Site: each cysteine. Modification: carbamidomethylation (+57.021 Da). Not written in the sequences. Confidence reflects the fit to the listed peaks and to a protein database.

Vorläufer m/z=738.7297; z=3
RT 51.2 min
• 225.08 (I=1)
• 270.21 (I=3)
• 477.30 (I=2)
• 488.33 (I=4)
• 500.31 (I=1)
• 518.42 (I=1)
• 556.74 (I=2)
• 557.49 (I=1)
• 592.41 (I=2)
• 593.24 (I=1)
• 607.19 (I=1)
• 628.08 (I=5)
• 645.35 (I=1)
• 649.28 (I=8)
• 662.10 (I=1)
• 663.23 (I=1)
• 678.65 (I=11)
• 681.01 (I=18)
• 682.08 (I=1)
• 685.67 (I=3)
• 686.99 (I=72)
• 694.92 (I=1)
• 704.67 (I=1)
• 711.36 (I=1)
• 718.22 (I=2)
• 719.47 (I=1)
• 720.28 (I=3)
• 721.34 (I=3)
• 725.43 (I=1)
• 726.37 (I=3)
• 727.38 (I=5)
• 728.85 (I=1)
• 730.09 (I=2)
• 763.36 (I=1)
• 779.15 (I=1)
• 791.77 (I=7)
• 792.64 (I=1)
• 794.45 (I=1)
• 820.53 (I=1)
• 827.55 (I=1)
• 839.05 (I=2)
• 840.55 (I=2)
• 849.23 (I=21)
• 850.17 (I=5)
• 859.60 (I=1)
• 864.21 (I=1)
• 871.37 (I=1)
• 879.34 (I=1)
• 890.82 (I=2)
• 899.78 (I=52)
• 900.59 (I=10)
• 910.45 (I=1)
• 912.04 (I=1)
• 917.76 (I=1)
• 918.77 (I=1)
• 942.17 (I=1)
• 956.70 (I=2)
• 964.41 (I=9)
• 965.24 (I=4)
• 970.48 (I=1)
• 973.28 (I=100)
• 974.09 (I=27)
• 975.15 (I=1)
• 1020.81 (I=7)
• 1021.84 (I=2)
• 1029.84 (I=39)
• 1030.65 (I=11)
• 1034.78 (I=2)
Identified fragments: 488.33 = y4 | 956.70 = y8 | 592.41 = y10(2+) | 628.08 = y11(2+) | 678.65 = y12(2+) | 791.77 = y14(2+) | 849.23 = y15(2+) | 899.78 = y16(2+) | 973.28 = y17(2+) | 649.28 = y17(3+) | 1029.84 = y18(2+) | 686.99 = y18(3+) | 270.21 = b3 | 1034.78 = b19(2+) | 964.41 = y17-H2O(2+) or y17-NH3(2+)
Putative IDs:
1. GVIFTDILTAAREHSDLVEK, very high, 99%
Mods: none; Chemical formula: C98H160N26O32; Theoretical neutral mass: 2213.1692 Da; Mass error: -0.9 ppm; Explained intensity: 69%; Cleavages seen: 11 of 19; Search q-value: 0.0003; Protein's organism: Bacillus subtilis; Neutral mass: 2213.167 Da; Order not fixed by the main ion series: G1-V2, A11-R12, E13-D16, L17-E19

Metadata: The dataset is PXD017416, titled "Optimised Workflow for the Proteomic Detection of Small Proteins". Material from Bacillus subtilis subsp. subtilis str. 168 was analysed. Conditions of this sample: strain: 168 trp+; material: cells (intracellular proteins); extract: Lys-C digest; method: LTQ Orbitrap Elite, CID. Fragmentation = CID. MS2 resolution: low (0.5 m/z tolerance).